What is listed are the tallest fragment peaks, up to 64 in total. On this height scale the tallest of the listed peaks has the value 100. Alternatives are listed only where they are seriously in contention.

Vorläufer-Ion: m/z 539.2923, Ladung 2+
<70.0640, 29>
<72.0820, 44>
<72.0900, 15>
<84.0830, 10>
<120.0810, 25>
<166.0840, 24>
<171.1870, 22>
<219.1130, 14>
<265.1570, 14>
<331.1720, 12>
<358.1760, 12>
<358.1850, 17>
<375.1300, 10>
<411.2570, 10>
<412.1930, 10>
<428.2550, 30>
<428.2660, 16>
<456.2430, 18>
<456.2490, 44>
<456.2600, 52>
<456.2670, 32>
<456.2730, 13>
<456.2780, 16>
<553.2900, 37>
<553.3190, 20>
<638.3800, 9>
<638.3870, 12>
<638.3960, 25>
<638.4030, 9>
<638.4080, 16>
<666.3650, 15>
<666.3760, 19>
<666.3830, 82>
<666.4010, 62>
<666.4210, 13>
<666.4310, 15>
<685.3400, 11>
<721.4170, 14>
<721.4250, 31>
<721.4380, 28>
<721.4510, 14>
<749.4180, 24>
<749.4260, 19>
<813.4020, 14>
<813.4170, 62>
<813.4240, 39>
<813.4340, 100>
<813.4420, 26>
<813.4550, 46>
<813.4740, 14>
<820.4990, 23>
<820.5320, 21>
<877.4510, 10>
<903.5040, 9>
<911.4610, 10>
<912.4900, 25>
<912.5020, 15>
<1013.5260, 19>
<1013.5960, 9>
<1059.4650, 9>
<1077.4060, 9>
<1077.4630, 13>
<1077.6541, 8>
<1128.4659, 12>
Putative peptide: REGLPLM[+15.9949]VF
Est. probability: 99%
Molecular formula: C49H80N12O13S
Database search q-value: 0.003
Protein: Acetyl-CoA carboxylase 1 (ACACA, Q13085)
Species: Homo sapiens
Observed mass: 1076.570 Da
Order not fixed by the main ion series: R1-L4
Peaks accounted for: 70.0640 = immonium P | 72.0820 = immonium V | 120.0810 = immonium F | 166.0840 = y1 | 265.1570 = y2 | 358.1850 = PLM[+15.9949] internal | 412.1930 = y3 | 428.2660 = a4 | 456.2600 = b4 | 553.3190 = b5 | 638.4030 = a6 | 666.4010 = b6 | 813.4240 = b7 | 912.5020 = b8

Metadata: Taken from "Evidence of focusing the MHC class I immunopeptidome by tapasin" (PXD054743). Sample source (organism): Homo sapiens. Non-denaturing cell lysis, MHC class I immunoaffinity purification with pan-HLA class I antibody W6/32, acid elution of peptides, fractionation into 9 peptide pools per line; DDA on a SCIEX TripleTOF 5600+. Conditions of this sample: strain: LCL 721.220; material: B-lymphoblast cell line; genotype: HLA-B*44:05 W147A mutant with tapasin; extract: MHC class I immunoaffinity purified peptides, acid eluted; fraction: 1. Prep note: protease digestion skipped. The experiment used TripleTOF 5600 as its mass spectrometer.